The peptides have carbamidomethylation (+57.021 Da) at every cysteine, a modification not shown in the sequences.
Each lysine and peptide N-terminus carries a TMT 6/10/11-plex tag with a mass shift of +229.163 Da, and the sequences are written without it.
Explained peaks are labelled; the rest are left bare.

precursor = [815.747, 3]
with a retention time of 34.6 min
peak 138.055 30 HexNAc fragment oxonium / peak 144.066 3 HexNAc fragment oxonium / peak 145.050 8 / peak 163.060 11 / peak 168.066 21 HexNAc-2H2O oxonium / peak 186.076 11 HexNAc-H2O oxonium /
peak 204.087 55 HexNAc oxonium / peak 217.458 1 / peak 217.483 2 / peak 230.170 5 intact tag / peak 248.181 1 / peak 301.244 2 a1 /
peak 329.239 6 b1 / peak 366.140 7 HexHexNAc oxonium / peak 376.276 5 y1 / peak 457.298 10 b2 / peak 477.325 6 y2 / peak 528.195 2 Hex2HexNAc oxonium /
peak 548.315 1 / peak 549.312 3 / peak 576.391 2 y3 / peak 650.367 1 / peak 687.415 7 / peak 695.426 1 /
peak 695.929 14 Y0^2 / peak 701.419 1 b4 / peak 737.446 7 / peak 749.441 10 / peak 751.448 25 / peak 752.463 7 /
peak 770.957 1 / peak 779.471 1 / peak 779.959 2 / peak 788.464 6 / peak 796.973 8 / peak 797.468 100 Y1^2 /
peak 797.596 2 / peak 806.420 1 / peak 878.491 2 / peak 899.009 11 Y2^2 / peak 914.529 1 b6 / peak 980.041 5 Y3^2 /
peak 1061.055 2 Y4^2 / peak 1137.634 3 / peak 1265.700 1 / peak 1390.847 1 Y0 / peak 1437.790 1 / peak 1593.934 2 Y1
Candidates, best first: {"VQPFN[Glycan:HexNAc2Hex4]VTK": 0.90}
Modified residues: an N-glycan of composition HexNAc2Hex4 on N5
Chemical formula: C99[13C]8H175N15[15N]2O46
Calculated mass: 2444.2086 Da
Bond coverage: 6 of 7
Source protein: Lysosome-associated membrane glycoprotein 2 (Lamp2, P17046)
Position in protein: 353-360
Protein's organism: Rattus norvegicus
Measured neutral mass: 2444.219 Da
Stretches of unproven order: P3-F4

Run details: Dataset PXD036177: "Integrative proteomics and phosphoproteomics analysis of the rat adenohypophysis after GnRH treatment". The specimen is from Rattus norvegicus. Conditions of this sample: material: adenohypophysis; multiplexed conditions: negative control and GnRH (gonadorelin) treated. Protease: trypsin. Instrument: Q Exactive HF; fragmentation: HCD.